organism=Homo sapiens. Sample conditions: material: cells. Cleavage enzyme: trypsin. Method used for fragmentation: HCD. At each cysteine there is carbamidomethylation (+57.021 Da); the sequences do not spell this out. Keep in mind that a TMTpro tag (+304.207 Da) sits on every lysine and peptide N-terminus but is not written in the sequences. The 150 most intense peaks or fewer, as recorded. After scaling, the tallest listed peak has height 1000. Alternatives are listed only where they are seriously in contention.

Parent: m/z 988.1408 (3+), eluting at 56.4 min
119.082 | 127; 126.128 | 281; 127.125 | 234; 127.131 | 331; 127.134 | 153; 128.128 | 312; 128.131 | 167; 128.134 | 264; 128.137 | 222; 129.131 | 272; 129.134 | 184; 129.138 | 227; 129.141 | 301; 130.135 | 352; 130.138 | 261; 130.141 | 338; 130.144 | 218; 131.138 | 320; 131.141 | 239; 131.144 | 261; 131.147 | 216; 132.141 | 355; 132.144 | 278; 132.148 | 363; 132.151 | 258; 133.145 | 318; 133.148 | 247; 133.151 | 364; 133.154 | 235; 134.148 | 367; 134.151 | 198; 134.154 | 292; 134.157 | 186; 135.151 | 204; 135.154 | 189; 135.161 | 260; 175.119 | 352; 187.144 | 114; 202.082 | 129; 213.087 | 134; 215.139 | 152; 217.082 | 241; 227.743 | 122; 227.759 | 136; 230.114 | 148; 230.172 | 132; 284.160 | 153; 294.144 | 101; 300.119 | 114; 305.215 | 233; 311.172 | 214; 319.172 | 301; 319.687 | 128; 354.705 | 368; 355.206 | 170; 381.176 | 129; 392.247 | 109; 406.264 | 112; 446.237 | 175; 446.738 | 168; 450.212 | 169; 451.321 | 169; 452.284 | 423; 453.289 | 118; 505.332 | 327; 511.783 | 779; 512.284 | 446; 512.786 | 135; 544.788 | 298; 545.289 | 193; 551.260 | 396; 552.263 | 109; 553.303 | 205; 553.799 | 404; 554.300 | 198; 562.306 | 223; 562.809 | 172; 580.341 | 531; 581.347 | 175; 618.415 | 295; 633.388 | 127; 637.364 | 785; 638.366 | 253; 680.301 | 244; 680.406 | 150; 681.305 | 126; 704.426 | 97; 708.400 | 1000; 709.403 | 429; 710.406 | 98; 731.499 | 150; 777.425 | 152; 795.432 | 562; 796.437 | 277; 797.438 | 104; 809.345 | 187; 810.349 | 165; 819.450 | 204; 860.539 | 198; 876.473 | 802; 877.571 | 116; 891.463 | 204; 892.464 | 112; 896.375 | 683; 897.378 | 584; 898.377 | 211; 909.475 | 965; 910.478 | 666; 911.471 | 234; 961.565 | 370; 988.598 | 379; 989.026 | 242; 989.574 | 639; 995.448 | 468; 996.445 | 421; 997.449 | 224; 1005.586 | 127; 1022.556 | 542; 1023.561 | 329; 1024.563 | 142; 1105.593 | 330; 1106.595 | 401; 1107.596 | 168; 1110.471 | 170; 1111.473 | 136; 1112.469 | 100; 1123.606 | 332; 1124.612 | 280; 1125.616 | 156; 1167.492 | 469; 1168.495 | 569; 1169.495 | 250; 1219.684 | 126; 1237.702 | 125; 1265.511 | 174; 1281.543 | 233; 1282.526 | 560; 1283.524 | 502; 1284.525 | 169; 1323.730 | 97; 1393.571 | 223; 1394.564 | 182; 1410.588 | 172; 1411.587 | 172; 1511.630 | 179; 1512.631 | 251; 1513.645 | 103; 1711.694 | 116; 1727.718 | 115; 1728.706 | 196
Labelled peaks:
y1	175.119
y3	319.172
y4	450.212
y5	551.260
y6	680.301
y7	809.345
y8	896.375
y9	995.448
y10	1110.471
y11	1167.492
y12	1281.543
b1	452.284
b2	580.341
b3	637.364
b4	708.400
b5	795.432
b6	909.475
b7	1022.556
b8	1123.606
b10	1323.730
b5-18	777.425
b6-18	891.463
b8-18	1105.593
a4	680.406
internal LT-28	187.144
internal SN	202.082
internal LT	215.139
internal SE	217.082
internal TQ	230.114
whole tag	305.215
reporter ion	126.128
reporter ion	127.125
reporter ion	127.131
reporter ion	127.134
reporter ion	128.128
reporter ion	128.131
reporter ion	128.134
reporter ion	128.137
reporter ion	129.131
reporter ion	129.134
reporter ion	129.138
reporter ion	129.141
reporter ion	130.135
reporter ion	130.138
reporter ion	130.141
reporter ion	130.144
reporter ion	131.138
reporter ion	131.141
reporter ion	131.144
reporter ion	131.147
reporter ion	132.141
reporter ion	132.144
reporter ion	132.148
reporter ion	132.151
reporter ion	133.145
reporter ion	133.148
reporter ion	133.151
reporter ion	133.154
reporter ion	134.148
reporter ion	134.151
reporter ion	134.154
reporter ion	134.157
reporter ion	135.151
reporter ion	135.154
reporter ion	135.161
b1 13C	453.289
y5 13C	552.263
b2 13C	581.347
b3 13C	638.366
y6 13C	681.305
b4 13C	709.403
b4 13C2	710.406
b5 13C	796.437
b5 13C2	797.438
y7 13C	810.349
b6-18 13C	892.464
y8 13C	897.378
y8 13C2	898.377
b6 13C	910.478
y9 13C	996.445
y9 13C2	997.449
b7 13C	1023.561
b7 13C2	1024.563
b8-18 13C	1106.595
b8-18 13C2	1107.596
y10 13C	1111.473
y10 13C2	1112.469
b8 13C	1124.612
b8 13C2	1125.616
y11 13C	1168.495
y11 13C2	1169.495
ID: FQGASNLTLSETQNGDVSEETMGSR
Estimated confidence: 99%
PTMs: only the fixed ones | Precursor mass error: +2.0 ppm | Cleavages seen: 20 of 24 | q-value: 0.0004 | From protein: ATP-dependent RNA helicase DDX18 (DDX18, Q9NVP1) | Residues: 27-51 | Precursor neutral mass: 2961.401 Da